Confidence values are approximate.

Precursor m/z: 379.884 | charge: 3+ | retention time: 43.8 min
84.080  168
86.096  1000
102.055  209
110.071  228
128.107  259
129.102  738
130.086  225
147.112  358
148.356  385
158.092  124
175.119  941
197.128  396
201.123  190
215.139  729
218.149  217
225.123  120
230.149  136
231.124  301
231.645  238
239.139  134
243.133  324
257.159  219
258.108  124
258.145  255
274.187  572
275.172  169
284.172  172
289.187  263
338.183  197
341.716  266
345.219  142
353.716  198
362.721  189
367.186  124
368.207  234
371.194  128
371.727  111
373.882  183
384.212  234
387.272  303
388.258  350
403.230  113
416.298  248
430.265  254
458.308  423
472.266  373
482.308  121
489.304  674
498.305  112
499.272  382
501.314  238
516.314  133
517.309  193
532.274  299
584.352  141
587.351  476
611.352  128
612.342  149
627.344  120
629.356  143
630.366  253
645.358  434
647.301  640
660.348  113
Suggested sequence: ELKHENIVR (0.99)
Modified residues: none
Formula: C49H84N16O15
Calculated monoisotopic mass: 1136.6302 Da
Intensity explained: 33%
Bonds covered: 6 of 8
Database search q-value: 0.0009
Measured neutral mass: 1136.630 Da
Ions assigned: y1 175.12, y2 274.19, y3 387.27, y4 501.31, y6²⁺ 384.21, b2 243.13, y1-NH3 158.09, y2-NH3 257.16, y5-H2O 612.34, b2-H2O 225.12, b6-H2O²⁺ 367.19, a1 102.06, a2 215.14, prec-H2O³⁺ 373.88, imm(K-NH3) 84.08, imm(L/I) 86.10, imm(H) 110.07

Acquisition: Conditions of this sample: organism: Saccharomyces cerevisiae. Digest: trypsin. Fragmentation mode: HCD.